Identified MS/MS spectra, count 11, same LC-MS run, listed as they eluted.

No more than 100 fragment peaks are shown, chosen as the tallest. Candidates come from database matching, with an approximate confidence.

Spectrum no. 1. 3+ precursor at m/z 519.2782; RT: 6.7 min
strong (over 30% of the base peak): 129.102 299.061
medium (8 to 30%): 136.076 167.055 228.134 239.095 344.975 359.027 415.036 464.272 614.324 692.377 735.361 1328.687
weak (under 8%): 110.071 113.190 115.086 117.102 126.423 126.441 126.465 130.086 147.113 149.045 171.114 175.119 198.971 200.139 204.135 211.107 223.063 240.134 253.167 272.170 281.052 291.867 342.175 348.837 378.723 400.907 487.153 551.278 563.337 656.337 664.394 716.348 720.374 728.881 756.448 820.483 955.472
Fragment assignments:
175.119	y1
272.170	y2
756.448	y6
378.723	y6++
551.278	y9++
1328.687	y11
728.881	y12++
228.134	b2
342.175	b3
656.337	y11-NH3++
720.374	y12-NH3++
211.107	b2-NH3
200.139	a2
Proposed sequence: VQNIETDAEKRPR (0.99)
Error: +0.9 ppm
Protein: MGS207 protein (SMACR_00451, A0A8S8ZTJ9)
Residues whose order the peaks leave open: E5-D7, A8-R11
Apparently also in the isolation window: IRGHVEKPTEGFGK/3 at m/z 518.95, with y1 147.113, y2 204.135, b4 464.272, b5 563.337, b6 692.377, y7 735.361

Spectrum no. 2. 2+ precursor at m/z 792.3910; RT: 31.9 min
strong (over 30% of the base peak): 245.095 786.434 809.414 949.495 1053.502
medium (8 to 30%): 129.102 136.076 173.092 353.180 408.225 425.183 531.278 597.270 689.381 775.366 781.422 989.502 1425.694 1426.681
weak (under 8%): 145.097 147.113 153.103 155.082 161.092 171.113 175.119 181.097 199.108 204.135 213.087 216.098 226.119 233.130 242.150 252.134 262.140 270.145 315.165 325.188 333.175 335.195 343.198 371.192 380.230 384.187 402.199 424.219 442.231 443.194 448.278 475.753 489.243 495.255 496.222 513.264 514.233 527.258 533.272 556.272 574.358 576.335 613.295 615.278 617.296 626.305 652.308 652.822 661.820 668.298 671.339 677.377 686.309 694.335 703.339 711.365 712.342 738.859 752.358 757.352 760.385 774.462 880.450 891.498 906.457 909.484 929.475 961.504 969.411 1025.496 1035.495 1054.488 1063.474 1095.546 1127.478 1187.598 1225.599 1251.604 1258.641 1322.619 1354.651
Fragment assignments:
161.092	y2
262.140	y3
333.175	y4
531.278	y6
775.366	y8
315.165	b3
402.199	b4
556.272	b6
613.295	b7
809.414	b9
906.457	b10
1053.502	b11
527.258	b11++
1251.604	b13
626.305	b13++
661.820	b14++
712.342	b15++
513.264	y6-H2O
711.365	y8-CH4SO
757.352	y8-H2O
384.187	b4-H2O
989.502	b11-CH4SO
1035.495	b11-H2O
1187.598	b13-CH4SO
617.296	b13-H2O++
1258.641	b14-CH4SO
652.822	b14-H2O++
703.339	b15-H2O++
738.859	b16-H2O++
781.422	a9
252.134	int PTA-H2O
270.145	int PTA
371.192	int PTAT
408.225	int PGGPV
442.231	int PTATA
443.194	int PM(+15.99)PT
514.233	int PM(+15.99)PTA
615.278	int PM(+15.99)PTAT
Proposed sequence: KADSPGGPVPM(+15.99)PTATAA (0.99)
Error: +0.8 ppm
Protein: Methionine aminopeptidase (SMACR_05865, A0A8S8ZI59)
Residues whose order the peaks leave open: K1-D3, P5-G6, P8-V9, P12-T13

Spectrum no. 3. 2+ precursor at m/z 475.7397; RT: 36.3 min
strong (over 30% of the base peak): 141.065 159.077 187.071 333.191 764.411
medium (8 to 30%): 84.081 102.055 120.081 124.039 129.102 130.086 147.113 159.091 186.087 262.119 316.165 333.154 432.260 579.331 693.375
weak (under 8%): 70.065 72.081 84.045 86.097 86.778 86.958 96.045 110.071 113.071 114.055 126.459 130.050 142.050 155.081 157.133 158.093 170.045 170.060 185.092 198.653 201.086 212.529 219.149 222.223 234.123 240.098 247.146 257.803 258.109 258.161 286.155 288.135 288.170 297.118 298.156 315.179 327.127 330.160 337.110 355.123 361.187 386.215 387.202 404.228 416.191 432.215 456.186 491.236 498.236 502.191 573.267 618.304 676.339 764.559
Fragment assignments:
147.113	y1
333.191	y2
432.260	y3
579.331	y4
693.375	y5
764.411	y6
187.071	b2
258.109	b3
129.102	y1-H2O
130.086	y1-NH3
315.179	y2-H2O
316.165	y2-NH3
676.339	y5-NH3
240.098	b3-H2O
355.123	b4-NH3
502.191	b5-NH3
159.077	a2
158.093	int AN-CO
186.087	int AN
201.086	int EA
219.149	int FV-CO
234.123	int NF-CO
247.146	int FV
258.161	int VW-CO
262.119	int NF
286.155	int VW
333.154	int ANF
361.187	int NFV
72.081	V immonium
84.045	E-H2O immonium
84.081	K-NH3 immonium
102.055	E immonium
120.081	F immonium
159.091	W immonium
Proposed sequence: GEANFVWK (0.99)
Error: -1.0 ppm
Protein: DUF866 domain protein (SMACR_06259, A0A8S8ZHK9)
Residues whose order the peaks leave open: G1-E2

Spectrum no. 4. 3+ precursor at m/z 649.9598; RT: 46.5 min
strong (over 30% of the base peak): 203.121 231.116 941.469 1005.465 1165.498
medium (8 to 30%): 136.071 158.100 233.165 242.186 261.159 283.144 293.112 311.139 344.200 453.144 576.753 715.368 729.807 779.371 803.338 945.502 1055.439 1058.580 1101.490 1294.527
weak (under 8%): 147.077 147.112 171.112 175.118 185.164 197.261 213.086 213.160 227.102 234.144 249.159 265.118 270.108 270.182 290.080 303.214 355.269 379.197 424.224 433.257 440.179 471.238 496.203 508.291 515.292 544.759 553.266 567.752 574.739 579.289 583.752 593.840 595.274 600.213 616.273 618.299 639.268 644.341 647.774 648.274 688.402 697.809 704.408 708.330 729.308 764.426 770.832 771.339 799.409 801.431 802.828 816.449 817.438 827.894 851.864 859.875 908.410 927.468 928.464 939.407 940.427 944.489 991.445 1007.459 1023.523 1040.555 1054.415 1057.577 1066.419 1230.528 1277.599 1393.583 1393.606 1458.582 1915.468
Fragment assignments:
175.118	y1
303.214	y2
579.289	y4
708.330	y5
779.371	y6
908.410	y7
1005.465	y8
1165.498	y9
1294.527	y10
647.774	y10++
729.308	y11++
802.828	y12++
231.116	b2
344.200	b3
515.292	y4-CH4SO
715.368	y6-CH4SO
941.469	y8-CH4SO
574.739	y9-NH3++
639.268	y10-NH3++
1393.606	y11-CH4SO
203.121	a2
185.164	int VL-CO
213.160	int VL
227.102	int PE
233.165	int LF-CO
261.159	int LF
265.118	int YE-CO
283.144	int FY-CO
290.080	int EC(+57.02)
293.112	int YE
311.139	int FY
424.224	int LFY
440.179	int FYE
453.144	int YEC(+57.02)
553.266	int LFYE
600.213	int FYEC(+57.02)
Proposed sequence: MVLFYEC(+57.02)PEAEM(+15.99)EKR (0.99)
Error: -0.0 ppm
Protein: Uridylate kinase (SMACR_00632, A0A8S8ZXP7)
Residues whose order the peaks leave open: M1-V2, M12-E13

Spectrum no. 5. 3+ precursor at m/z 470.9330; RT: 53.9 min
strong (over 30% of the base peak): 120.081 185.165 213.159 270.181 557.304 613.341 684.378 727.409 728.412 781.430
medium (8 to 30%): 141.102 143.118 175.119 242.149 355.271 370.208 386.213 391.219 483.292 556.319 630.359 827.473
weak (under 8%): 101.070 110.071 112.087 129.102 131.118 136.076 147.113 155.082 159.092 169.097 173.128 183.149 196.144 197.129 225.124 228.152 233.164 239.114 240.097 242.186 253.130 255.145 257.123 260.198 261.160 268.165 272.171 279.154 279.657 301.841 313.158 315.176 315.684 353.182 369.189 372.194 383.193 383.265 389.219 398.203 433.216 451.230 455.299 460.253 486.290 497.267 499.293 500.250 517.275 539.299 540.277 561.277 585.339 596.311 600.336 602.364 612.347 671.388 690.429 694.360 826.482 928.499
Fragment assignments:
175.119	y1
272.171	y2
386.213	y3
499.293	y4
556.319	y5
613.341	y6
684.378	y7
781.430	y8
391.219	y8++
928.499	y9
242.149	b2
370.208	b3
483.292	b4
630.359	b5
727.409	b6
255.145	y2-NH3
369.189	y3-NH3
596.311	y6-NH3
225.124	b2-NH3
353.182	b3-NH3
612.347	b5-H2O
455.299	a4
602.364	a5
141.102	int PA-CO
169.097	int PA
233.164	int IF-CO
257.123	int QQ
261.160	int IF
389.219	int QIF
517.275	int QQIF
101.070	Q immonium
112.087	R-NH3 immonium
120.081	F immonium
Proposed sequence: LQQIFPAGGINPR (0.99)
Error: -0.5 ppm
Protein: Uncharacterized protein (SMACR_00848, A0A8S9A496)
Residues whose order the peaks leave open: L1-Q2
Apparently also in the isolation window: LVGIPGLDR/2 at m/z 470.28, with b2 213.159, b3 270.181, b4 383.265, y4 460.253, y5 557.304, y8 826.482

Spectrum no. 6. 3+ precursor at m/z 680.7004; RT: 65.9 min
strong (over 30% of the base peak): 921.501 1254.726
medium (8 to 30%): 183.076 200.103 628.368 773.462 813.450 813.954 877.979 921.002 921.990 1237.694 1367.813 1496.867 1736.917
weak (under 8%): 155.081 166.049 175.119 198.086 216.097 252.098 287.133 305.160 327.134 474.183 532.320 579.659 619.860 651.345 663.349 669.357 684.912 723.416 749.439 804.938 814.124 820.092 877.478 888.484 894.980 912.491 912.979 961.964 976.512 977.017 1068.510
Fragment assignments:
175.119	y1
532.320	y4
773.462	y6
888.484	y7
1254.726	y10
1367.813	y11
1496.867	y12
813.450	y13++
877.478	y14++
921.002	y15++
200.103	b2
287.133	b3
305.160	y2-NH3
1237.694	y10-NH3
804.938	y13-NH3++
1736.917	y14-NH3
912.491	y15-NH3++
976.512	y16-NH3++
183.076	b2-NH3
198.086	int QS-H2O
216.097	int QS
474.183	int SQEE
723.416	int PLRDLQ
Proposed sequence: AQSQEEIPLRDLQPIFR (0.99)
Error: -0.3 ppm
Protein: Protein SDS23 (SMACR_03525, A0A8S9A3Z6)
Residues whose order the peaks leave open: A1-Q2, P8-R10, L12-Q13, P14-F16

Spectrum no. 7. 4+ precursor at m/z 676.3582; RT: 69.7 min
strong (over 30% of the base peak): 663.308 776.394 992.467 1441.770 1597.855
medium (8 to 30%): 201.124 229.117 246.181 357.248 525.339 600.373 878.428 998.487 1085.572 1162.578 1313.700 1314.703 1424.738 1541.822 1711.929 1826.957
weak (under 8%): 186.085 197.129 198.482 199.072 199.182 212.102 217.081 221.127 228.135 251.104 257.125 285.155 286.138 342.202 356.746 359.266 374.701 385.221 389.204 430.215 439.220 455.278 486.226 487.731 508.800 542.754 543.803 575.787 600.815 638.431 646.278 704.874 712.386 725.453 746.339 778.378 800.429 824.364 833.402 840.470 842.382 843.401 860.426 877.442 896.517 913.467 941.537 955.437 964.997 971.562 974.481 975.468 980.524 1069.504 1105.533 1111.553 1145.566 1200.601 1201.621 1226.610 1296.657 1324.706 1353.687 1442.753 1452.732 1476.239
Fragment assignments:
246.181	y2
359.266	y3
600.373	y6
1200.601	y11
600.815	y11++
1313.700	y12
1441.770	y13
1597.855	y15
385.221	b3
663.308	b5
776.394	b6
877.442	b7
439.220	b7++
992.467	b8
1105.533	b9
1162.578	b10
525.339	y5-H2O
1296.657	y12-NH3
1424.738	y13-NH3
712.386	y13-H2O++
646.278	b5-NH3
860.426	b7-NH3
430.215	b7-H2O++
487.731	b8-H2O++
1145.566	b10-NH3
199.072	int TD-H2O
201.124	int SL
217.081	int TD
228.135	int VQ
229.117	int DL
285.155	int GVQ
286.138	int DLG
1314.703	y12 M+1
Proposed sequence: IRDYDLTDLGVQLDDRVDGPSLVK (0.99)
Error: +4.2 ppm
Protein: cysteine--tRNA ligase (SMACR_03362, A0A8S8ZV43)
Residues whose order the peaks leave open: I1-D3, Y4-D5, D14-D18, G19-S21, V23-K24

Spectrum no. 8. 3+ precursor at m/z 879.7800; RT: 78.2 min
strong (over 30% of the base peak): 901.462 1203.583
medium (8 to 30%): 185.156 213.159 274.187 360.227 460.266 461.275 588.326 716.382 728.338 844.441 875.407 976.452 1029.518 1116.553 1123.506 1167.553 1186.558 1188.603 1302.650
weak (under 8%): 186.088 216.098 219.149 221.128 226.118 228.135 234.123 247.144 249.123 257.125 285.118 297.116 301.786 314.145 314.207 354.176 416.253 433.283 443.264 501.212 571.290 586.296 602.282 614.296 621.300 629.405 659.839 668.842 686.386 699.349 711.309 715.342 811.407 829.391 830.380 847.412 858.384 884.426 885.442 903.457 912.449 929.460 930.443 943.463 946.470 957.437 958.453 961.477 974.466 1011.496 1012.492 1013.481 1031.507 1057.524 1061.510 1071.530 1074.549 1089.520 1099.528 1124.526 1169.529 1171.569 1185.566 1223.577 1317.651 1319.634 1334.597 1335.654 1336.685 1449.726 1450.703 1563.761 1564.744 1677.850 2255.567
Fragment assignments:
274.187	y2
460.266	y3
588.326	y4
716.382	y5
844.441	y6
901.462	y7
1029.518	y8
1116.553	y9
1203.583	y10
1302.650	y11
1449.726	y12
1563.761	y13
912.449	y15++
213.159	b2
360.227	b3
461.275	b4
686.386	b6
961.477	b8
1188.603	b10
699.349	y5-NH3
1012.492	y8-NH3
1099.528	y9-NH3
1185.566	y10-H2O
1186.558	y10-NH3
443.264	b4-H2O
943.463	b8-H2O
1171.569	b10-NH3
1317.651	b11-H2O
433.283	a4
186.088	int QG
216.098	int SQ
219.149	int VF-CO
221.128	int FT-CO
226.118	int PQ
228.135	int LN
247.144	int VF
249.123	int FT
257.125	int QQ
314.145	int QGQ
354.176	int PQQ
501.212	int PQQM(+15.99)
614.296	int PQQM(+15.99)L
728.338	int PQQM(+15.99)LN
Proposed sequence: LVFTPQQM(+15.99)LNFVSSQGQQQWVR (0.99)
Error: +0.5 ppm
Protein: Uncharacterized protein (SMACR_00508, A0A8S9A3A0)
Residues whose order the peaks leave open: L1-V2, P5-Q6, V21-R22

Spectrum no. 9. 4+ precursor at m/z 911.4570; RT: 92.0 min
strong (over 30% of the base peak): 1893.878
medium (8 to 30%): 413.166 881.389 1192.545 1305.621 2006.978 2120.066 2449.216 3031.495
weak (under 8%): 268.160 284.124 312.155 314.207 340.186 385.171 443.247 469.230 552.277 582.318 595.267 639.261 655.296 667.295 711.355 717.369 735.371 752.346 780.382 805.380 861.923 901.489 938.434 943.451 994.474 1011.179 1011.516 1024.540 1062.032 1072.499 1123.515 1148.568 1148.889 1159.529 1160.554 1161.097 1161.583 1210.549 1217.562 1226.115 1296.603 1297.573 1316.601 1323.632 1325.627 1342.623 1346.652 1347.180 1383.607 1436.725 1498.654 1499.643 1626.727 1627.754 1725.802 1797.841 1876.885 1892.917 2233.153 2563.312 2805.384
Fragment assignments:
552.277	y4
667.295	y5
780.382	y6
943.451	y7
1072.499	y8
1159.529	y9
1296.603	y10
1383.607	y11
1498.654	y12
1626.727	y13
1725.802	y14
1893.878	y16
2006.978	y17
2120.066	y18
2233.153	y19
2449.216	y21
1323.632	b12
1876.885	y16-NH3
938.434	y16-H2O++
595.267	b6-H2O
1305.621	b12-H2O
284.124	int PEG
314.207	int SLI
340.186	int LPE
413.166	int PEGE
443.247	int IESL
469.230	int EPEI
639.261	int PEGEPE
711.355	int PEIEIE
Proposed sequence: SLPEGEPEIEIESLIIPAVKDSHSEYIDTFER (0.99)
Error: +0.0 ppm
Protein: Phosphopantothenate-cysteine ligase (SMACR_05243, A0A8S8ZTD0)
Residues whose order the peaks leave open: S1-I11, P17-A18, T29-R32

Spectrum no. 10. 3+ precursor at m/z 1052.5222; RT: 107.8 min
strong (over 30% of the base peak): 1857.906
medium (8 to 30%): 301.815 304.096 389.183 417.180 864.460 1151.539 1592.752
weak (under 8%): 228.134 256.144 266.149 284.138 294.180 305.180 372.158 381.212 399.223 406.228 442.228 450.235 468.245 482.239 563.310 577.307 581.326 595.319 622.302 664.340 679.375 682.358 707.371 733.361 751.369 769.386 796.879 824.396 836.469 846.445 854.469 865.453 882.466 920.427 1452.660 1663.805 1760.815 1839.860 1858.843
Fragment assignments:
305.180	y3
406.228	y4
622.302	y6
824.396	y8
1151.539	y11
1592.752	y16
796.879	y16++
1663.805	y17
1857.906	y19
304.096	b2
417.180	b3
450.235	b4-CH4SO
733.361	b6-CH4SO
389.183	a3
228.134	int NI
256.144	int PW-CO
266.149	int PPA
284.138	int PW
399.223	int PTLS
442.228	int PSSGL
482.239	int PWPT
595.319	int PWPTL
682.358	int PWPTLS
Proposed sequence: (+42.01)-M(+15.99)NIPWPTLSSIPPAPSSGLPTETTTDTTGK (0.90)
Error: +2.1 ppm
Protein: CENP-V/GFA domain-containing protein (SMACR_02738, A0A8S9A022)
Residues whose order the peaks leave open: M1-N2, P4-I11, P15-L19, P20-E22, T25-D26, T28-K30

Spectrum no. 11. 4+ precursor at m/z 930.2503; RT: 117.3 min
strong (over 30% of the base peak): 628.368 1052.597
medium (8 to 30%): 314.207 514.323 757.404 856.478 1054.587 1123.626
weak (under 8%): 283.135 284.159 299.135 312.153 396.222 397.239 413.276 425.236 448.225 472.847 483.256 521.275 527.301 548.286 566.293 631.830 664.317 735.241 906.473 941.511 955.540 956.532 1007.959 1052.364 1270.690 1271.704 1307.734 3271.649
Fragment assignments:
628.368	y6
757.404	y7
856.478	y8
955.540	y9
1052.597	y10
1123.626	y11
1270.690	y12
314.207	b3
413.276	b4
514.323	b5
1307.734	b13
299.135	int PNS
312.153	int PVD
396.222	int PGQL
425.236	int PVVE
483.256	int PGQLS
521.275	int PLFY
1271.704	y12 M+1
Proposed sequence: TVLVTPGQLSTPLFYGVQTPNSFFAPVVEPVDVAK (0.90)
Error: +0.4 ppm
Protein: Uncharacterized protein (SMACR_04194, A0A8S8ZJ79)
Residues whose order the peaks leave open: T1-L3, P6-L13, F14-F23, P30-K35

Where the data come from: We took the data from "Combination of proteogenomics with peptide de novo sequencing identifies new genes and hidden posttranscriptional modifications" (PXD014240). This one is from Sordaria macrospora. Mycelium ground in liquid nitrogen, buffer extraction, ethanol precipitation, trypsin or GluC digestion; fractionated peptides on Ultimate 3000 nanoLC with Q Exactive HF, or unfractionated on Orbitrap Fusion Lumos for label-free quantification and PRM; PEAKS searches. Sample details: strain: R19027 (wild type); genotype: wild type; genome: PRJNA391581; material: mycelium; time: 7 days; medium: BMM liquid medium; method: trypsin digestion, pH 8. Protein cleavage by trypsin.